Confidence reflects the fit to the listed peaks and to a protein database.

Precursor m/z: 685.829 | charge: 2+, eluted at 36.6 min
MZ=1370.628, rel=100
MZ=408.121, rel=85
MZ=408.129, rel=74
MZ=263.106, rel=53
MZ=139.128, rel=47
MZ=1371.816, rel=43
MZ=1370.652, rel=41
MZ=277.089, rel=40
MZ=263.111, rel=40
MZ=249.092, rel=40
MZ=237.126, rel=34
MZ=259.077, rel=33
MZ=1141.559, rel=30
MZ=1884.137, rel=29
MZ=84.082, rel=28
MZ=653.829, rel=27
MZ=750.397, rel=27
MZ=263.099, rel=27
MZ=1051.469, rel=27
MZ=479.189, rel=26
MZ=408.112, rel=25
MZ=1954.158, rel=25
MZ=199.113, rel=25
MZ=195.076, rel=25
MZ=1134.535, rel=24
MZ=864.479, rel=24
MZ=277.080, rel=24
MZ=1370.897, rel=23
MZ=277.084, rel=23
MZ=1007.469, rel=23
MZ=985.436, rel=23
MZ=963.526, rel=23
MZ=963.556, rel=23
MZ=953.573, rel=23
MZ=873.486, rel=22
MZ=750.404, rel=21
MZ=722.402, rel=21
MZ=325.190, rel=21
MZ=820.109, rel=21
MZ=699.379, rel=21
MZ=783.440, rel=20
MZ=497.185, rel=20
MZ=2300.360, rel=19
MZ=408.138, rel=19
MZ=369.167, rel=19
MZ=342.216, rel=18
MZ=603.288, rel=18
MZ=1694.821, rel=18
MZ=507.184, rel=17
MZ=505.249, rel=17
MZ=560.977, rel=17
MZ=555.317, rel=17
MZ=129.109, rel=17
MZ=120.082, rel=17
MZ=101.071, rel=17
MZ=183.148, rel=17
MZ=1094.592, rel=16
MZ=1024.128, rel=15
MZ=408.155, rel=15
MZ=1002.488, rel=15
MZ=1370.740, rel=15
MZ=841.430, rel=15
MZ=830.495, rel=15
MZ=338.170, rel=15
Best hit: M[Oxidation]EMVNKVGQTAF
Confidence: confident
Monoisotopic mass: 1369.6370 Da | Bond coverage: 6 of 11 | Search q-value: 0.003 | Protein match: Protein phosphatase 1 regulatory subunit 12A (PPP1R12A, O14974) | Location: 258-269 | Measured neutral mass: 1369.643 Da | Order not fixed by the main ion series: M1-E2, V4-N5, K6-Q9
Fragment ions:
  237.126 y2
  338.170 y3
  750.404 y7
  963.526 y9
  277.084 b2
  408.129 b3
  1134.535 b10
  603.288 b11^2
  505.249 y5-H2O
  259.077 b2-H2O
  841.430 b8-CH4SO
  249.092 a2
  653.829 p-CH4SO^2
  1370.652 p
  84.082 imm. K-NH3
  101.071 imm. Q
  120.082 imm. F

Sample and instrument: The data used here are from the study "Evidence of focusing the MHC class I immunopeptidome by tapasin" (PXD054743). The sample originates from Homo sapiens. The samples were not digested with a protease. Acquisition instrument: TripleTOF 5600.